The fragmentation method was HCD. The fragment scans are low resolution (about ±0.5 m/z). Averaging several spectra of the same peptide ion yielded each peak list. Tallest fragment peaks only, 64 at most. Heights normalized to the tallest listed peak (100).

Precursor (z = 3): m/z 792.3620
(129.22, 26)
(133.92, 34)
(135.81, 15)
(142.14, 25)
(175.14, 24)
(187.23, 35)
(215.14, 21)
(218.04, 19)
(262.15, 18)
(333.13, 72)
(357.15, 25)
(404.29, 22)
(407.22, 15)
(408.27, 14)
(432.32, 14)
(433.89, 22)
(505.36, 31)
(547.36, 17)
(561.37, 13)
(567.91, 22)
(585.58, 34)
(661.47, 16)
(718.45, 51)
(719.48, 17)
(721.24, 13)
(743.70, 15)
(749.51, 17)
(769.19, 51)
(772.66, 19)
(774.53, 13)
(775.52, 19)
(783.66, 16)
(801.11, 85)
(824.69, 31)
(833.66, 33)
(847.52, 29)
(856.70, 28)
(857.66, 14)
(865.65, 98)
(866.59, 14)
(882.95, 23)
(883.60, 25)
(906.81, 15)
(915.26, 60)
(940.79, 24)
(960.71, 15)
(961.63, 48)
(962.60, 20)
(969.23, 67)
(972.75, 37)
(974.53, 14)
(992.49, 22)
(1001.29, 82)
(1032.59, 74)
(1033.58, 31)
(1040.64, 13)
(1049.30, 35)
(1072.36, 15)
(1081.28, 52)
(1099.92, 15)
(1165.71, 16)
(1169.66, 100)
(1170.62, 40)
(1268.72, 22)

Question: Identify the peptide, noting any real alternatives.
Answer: LTC[+57.0215]GDVEGM[+15.9949]QVHANEGGVTQTR [0.99]

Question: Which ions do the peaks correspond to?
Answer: 175.14 (y1), 404.29 (y3), 505.36 (y4), 661.47 (y6), 718.45 (y7), 847.52 (y8), 961.63 (y9), 1032.59 (y10), 1169.66 (y11), 585.58 (y11++), 1268.72 (y12), 772.66 (y14++), 801.11 (y15++), 865.65 (y16++), 915.26 (y17++), 972.75 (y18++), 1001.29 (y19++), 1081.28 (y20++), 721.24 (y20+++), 215.14 (b2), 432.32 (b4), 547.36 (b5), 775.52 (b7), 856.70 (y16-H2O++), 357.15 (b3-H2O), 187.23 (a2), 719.48 (y7 13C), 962.60 (y9 13C), 1033.58 (y10 13C), 1170.62 (y11 13C)

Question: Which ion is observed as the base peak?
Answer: mz=1169.66; ion=y11; description=the last 11 residues (HANEGGVTQTR), charge 1+

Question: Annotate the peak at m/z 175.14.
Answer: The ion at m/z 175.14 is y1, corresponding to the last residue (R), charge 1+.

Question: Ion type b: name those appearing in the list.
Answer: b2, b4, b5 and b7.